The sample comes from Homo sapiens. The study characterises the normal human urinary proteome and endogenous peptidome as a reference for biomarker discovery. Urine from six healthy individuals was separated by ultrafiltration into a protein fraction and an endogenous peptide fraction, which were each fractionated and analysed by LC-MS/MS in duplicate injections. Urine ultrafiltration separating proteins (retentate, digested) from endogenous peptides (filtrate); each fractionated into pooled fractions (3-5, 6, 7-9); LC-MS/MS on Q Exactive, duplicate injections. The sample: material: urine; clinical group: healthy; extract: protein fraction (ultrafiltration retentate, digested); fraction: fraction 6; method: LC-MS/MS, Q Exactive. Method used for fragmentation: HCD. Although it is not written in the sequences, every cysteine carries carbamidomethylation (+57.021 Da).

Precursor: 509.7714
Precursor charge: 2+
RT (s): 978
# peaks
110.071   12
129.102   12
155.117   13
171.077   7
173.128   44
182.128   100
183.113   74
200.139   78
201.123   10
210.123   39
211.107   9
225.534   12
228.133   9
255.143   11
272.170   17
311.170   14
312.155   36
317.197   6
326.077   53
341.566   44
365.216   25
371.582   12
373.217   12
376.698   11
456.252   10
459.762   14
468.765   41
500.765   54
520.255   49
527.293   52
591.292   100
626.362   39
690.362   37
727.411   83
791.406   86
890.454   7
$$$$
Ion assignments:
- y5, 591.292
- y7, 791.406
- y7-CH4SO, 727.411
- a2, 200.139
- int(VT-H2O), 183.113
- precursor-H2O 2+, 500.765
- y5-CH4SO, 527.293
- y4, 520.255
- int(VT-CO), 173.128
- b2-H2O, 210.123
- y6-CH4SO, 626.362
- y6, 690.362
- b3-NH3, 312.155
- y2, 272.170
- b3-H2O, 311.170
- y3, 373.217
- y2-NH3, 255.143
- y4-CH4SO, 456.252
- int(VT), 201.123
- b2-NH3, 211.107
- b2, 228.133
Peptide: QVTVAM[+15.9949]TPR, almost certain
Chemical formula: C42H75N13O14S
Mass error: +0.5 ppm
Bonds covered: 6 of 8
Protein match: Prothrombin (F2, P00734)
Measured neutral mass: 1017.528 Da